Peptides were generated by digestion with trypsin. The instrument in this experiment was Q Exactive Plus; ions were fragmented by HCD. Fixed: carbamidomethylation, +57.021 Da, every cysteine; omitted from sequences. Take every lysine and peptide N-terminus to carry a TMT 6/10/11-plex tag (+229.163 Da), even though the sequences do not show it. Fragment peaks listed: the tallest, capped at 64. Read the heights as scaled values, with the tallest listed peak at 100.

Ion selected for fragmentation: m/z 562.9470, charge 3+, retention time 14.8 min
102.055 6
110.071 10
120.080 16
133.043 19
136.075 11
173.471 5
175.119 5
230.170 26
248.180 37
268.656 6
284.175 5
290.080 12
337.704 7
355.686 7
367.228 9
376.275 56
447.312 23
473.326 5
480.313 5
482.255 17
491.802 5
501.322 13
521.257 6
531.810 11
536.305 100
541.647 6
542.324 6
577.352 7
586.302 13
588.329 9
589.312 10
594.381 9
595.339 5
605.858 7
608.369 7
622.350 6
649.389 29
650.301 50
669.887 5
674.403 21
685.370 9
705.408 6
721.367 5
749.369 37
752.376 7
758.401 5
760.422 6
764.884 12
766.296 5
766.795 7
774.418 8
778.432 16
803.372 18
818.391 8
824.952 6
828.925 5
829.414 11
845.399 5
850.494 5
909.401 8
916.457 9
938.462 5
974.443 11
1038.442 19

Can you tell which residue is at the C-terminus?
Lysine (K)

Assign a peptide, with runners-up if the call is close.
M[Oxidation]SGEVCEICK (prob. 0.99)

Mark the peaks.
376.275 [y1]; 536.305 [y2]; 268.656 [y2^2]; 649.389 [y3]; 778.432 [y4]; 938.462 [y5]; 521.257 [b3]; 650.301 [b4]; 749.369 [b5]; 909.401 [b6]; 1038.442 [b7]; 760.422 [y4-H2O]; 586.302 [b4-CH4SO]; 685.370 [b5-CH4SO]; 845.399 [b6-CH4SO]; 974.443 [b7-CH4SO]; 102.055 [immonium E]; 133.043 [immonium C(cam)]; 230.170 [cleaved tag]
Further peaks fit a co-eluting peptide: DQSQDLVPSNK, charge 3, m/z 563.64; its peaks: 577.352 [y3]; 674.403 [y4]; 803.372 [b5]; 916.457 [b6]